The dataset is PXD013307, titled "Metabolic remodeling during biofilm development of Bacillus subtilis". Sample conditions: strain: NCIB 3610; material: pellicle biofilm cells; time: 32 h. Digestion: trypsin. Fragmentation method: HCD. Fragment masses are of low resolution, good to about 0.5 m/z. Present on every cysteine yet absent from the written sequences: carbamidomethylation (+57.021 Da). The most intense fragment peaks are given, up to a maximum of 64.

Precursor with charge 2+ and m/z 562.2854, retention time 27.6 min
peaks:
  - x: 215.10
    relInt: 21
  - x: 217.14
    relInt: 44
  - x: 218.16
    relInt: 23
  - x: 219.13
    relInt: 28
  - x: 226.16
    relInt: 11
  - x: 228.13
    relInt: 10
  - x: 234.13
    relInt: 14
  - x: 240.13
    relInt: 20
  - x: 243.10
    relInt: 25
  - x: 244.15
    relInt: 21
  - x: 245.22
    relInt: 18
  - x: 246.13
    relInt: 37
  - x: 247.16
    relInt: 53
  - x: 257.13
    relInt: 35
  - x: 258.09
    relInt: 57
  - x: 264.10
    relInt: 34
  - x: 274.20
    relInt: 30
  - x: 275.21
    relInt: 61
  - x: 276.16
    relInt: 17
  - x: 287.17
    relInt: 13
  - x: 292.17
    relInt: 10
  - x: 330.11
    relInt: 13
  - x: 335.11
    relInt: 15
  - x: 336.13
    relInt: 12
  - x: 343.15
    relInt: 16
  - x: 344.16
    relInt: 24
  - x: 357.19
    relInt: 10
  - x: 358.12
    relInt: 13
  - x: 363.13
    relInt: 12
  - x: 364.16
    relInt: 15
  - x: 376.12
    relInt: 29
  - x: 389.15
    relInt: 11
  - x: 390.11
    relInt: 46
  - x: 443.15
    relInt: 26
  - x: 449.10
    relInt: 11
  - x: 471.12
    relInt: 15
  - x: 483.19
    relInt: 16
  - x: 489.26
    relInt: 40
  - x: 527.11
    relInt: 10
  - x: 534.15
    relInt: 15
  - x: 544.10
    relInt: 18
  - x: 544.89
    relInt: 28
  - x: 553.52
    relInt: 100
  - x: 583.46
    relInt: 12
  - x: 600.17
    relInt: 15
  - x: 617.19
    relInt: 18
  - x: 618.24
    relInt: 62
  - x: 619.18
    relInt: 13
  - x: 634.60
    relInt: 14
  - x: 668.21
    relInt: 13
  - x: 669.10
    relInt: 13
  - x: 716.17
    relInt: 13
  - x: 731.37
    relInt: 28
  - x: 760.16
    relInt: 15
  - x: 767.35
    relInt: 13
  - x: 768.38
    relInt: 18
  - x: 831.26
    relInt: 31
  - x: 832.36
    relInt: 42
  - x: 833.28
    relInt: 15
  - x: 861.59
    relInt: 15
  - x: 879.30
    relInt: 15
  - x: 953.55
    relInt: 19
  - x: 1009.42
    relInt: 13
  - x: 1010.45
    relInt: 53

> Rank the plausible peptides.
{"QYTLEVDQK": "99%"}

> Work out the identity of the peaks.
275.21 (y2); 390.11 (y3); 489.26 (y4); 618.24 (y5); 731.37 (y6); 832.36 (y7); 292.17 (b2); 257.13 (y2-H2O); 258.09 (y2-NH3); 376.12 (b3-NH3); 617.19 (b5-H2O); 264.10 (a2); 553.52 (parent-H2O^2); 619.18 (y5+i); 833.28 (y7+i)

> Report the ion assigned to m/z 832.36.
The identity of the m/z 832.36 peak is y7: the last 7 residues (TLEVDQK), charge 1+.

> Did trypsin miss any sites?
Zero.

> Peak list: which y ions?
y2, y3, y4, y5, y6 and y7.